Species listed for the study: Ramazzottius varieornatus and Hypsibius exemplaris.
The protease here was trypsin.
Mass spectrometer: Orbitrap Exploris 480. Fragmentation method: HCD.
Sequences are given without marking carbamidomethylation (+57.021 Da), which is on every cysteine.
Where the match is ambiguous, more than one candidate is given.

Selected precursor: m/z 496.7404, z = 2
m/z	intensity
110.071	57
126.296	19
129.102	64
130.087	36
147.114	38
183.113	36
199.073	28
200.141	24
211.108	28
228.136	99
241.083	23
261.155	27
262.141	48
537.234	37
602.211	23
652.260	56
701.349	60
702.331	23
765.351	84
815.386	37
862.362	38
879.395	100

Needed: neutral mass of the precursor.
Computed: 991.466 Da. Method: (m/z − 1.00728) × 2.

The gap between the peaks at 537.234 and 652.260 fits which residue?
The peaks are 115.026 apart, matching aspartate (D) with residue mass 115.027.

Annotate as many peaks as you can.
{"147.114": "y1 +K", "261.155": "y2 +N", "537.234": "y4 +M(+15.99)E", "652.260": "y5 +D", "765.351": "y6 +L", "879.395": "y7 +N", "228.136": "b2 +IN", "129.102": "y1-H2O", "130.087": "y1-NH3", "701.349": "y6-CH4SO", "862.362": "y7-NH3", "211.108": "b2-NH3", "200.141": "a2"}

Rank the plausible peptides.
INLDM(+15.99)ENK [almost certain, 99%]

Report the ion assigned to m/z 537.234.
The peak at m/z 537.234 belongs to y4, i.e. the last 4 residues (MENK), charge 1+.

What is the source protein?
2,3-bisphosphoglycerate-independent phosphoglycerate mutase (BV898_00053, A0A1W0XEJ5, Hypsibius exemplaris), residues 86 to 93.

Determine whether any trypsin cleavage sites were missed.
No missed cleavages.

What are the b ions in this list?
b2.